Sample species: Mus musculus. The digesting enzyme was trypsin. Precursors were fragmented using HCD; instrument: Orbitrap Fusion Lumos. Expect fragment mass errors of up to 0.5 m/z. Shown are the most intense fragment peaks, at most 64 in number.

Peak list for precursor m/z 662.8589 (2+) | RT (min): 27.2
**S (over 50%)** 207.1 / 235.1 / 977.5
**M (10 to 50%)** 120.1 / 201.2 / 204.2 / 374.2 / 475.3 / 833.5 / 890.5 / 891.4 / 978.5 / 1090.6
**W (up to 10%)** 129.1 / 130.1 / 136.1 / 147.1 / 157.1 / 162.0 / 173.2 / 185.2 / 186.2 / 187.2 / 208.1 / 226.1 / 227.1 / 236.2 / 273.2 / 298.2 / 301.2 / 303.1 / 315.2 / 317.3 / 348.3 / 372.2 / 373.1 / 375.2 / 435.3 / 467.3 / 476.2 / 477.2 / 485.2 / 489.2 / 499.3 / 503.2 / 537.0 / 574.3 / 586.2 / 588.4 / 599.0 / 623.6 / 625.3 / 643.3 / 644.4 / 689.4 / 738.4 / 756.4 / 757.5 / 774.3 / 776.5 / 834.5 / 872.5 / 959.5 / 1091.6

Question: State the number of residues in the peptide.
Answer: Residue count: 14.

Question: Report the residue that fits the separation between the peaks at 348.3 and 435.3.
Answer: Subtraction gives 87.0, which matches the residue mass of serine (S) (87.0).

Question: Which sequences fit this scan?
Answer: {"SFISGGSTITGIGK": "confident"}

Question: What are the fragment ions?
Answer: 120.1 = imm F; 129.1 = y1-H2O; 147.1 = y1; 186.2 = y2-H2O; 187.2 = y2-NH3; 204.2 = y2; 207.1 = a2; 235.1 = b2; 317.3 = y3; 348.3 = b3; 374.2 = y4; 435.3 = b4; 475.3 = y5; 476.2 = y5 M+1; 489.2 = y11(2+); 588.4 = y6; 689.4 = y7; 776.5 = y8; 833.5 = y9; 834.5 = y9 M+1; 872.5 = y10-H2O; 890.5 = y10; 891.4 = y10 M+1; 959.5 = y11-H2O; 977.5 = y11; 978.5 = y11 M+1; 1090.6 = y12; 1091.6 = y12 M+1

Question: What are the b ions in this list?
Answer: b2, b3 and b4.

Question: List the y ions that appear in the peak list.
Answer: y1, y2, y3, y4, y5, y6, y7, y8, y9, y10, y11 and y12.

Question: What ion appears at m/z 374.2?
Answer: m/z 374.2 is labelled y4, which refers to the last 4 residues (GIGK), charge 1+.